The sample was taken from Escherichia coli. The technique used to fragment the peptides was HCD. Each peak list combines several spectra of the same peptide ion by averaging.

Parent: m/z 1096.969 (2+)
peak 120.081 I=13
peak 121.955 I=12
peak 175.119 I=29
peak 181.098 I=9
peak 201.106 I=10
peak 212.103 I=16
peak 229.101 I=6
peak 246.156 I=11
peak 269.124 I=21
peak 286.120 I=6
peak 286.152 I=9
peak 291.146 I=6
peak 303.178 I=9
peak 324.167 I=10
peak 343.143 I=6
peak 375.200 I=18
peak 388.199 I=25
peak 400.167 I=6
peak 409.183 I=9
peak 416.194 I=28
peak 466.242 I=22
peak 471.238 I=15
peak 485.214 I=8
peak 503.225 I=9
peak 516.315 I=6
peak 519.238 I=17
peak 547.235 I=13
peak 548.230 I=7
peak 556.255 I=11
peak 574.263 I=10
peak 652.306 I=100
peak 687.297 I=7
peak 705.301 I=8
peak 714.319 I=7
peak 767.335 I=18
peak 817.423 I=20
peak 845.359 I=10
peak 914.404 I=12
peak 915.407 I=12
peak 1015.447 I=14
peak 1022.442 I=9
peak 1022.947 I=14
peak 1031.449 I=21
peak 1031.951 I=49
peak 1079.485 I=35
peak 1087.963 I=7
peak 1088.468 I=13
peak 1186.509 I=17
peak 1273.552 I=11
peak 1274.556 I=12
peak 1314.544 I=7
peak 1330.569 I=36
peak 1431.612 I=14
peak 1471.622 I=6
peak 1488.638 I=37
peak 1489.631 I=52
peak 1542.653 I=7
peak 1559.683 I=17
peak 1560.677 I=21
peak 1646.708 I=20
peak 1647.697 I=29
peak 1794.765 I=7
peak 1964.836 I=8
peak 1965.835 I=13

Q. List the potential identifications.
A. MPGGGFSAGTGSGNTFDGEYQR
Confidence: very strong

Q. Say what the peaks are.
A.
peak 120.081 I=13 imm(F)
peak 121.955 I=12 ?
peak 175.119 I=29 y1+
peak 181.098 I=9 ?
peak 201.106 I=10 a2+
peak 212.103 I=16 internal PGG
peak 229.101 I=6 b2+
peak 246.156 I=11 ?
peak 269.124 I=21 internal PGGG
peak 286.120 I=6 b3+
peak 286.152 I=9 y2-NH3+
peak 291.146 I=6 ?
peak 303.178 I=9 y2+
peak 324.167 I=10 ?
peak 343.143 I=6 b4+
peak 375.200 I=18 ?
peak 388.199 I=25 ?
peak 400.167 I=6 b5+
peak 409.183 I=9 ?
peak 416.194 I=28 internal PGGGF
peak 466.242 I=22 y3+
peak 471.238 I=15 ?
peak 485.214 I=8 ?
peak 503.225 I=9 internal PGGGFS
peak 516.315 I=6 ?
peak 519.238 I=17 a6+
peak 547.235 I=13 b6+
peak 548.230 I=7 b6+ iso1
peak 556.255 I=11 ?
peak 574.263 I=10 ?
peak 652.306 I=100 y5+
peak 687.297 I=7 b8-H2O+
peak 705.301 I=8 b8+
peak 714.319 I=7 ?
peak 767.335 I=18 y6+
peak 817.423 I=20 ?
peak 845.359 I=10 b10-H2O+
peak 914.404 I=12 y7+
peak 915.407 I=12 y7+ iso1
peak 1015.447 I=14 y8+
peak 1022.442 I=9 y21-H2O++
peak 1022.947 I=14 y21-NH3++
peak 1031.449 I=21 y21++
peak 1031.951 I=49 y21++ iso1
peak 1079.485 I=35 ?
peak 1087.963 I=7 parent-H2O++
peak 1088.468 I=13 parent-NH3++
peak 1186.509 I=17 y10+
peak 1273.552 I=11 y11+
peak 1274.556 I=12 y11+ iso1
peak 1314.544 I=7 ?
peak 1330.569 I=36 y12+
peak 1431.612 I=14 y13+
peak 1471.622 I=6 y14-NH3+
peak 1488.638 I=37 y14+
peak 1489.631 I=52 y14+ iso1
peak 1542.653 I=7 y15-NH3+
peak 1559.683 I=17 y15+
peak 1560.677 I=21 y15+ iso1
peak 1646.708 I=20 y16+
peak 1647.697 I=29 y16+ iso1
peak 1794.765 I=7 ?
peak 1964.836 I=8 y20+
peak 1965.835 I=13 y20+ iso1

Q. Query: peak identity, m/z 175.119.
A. m/z 175.119: y1+, the last residue (R), charge 1+.

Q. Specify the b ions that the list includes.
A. b2, b3, b4, b5, b6 and b8.

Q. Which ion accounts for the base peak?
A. At m/z 652.306: y5+, corresponding to the last 5 residues (GEYQR), charge 1+.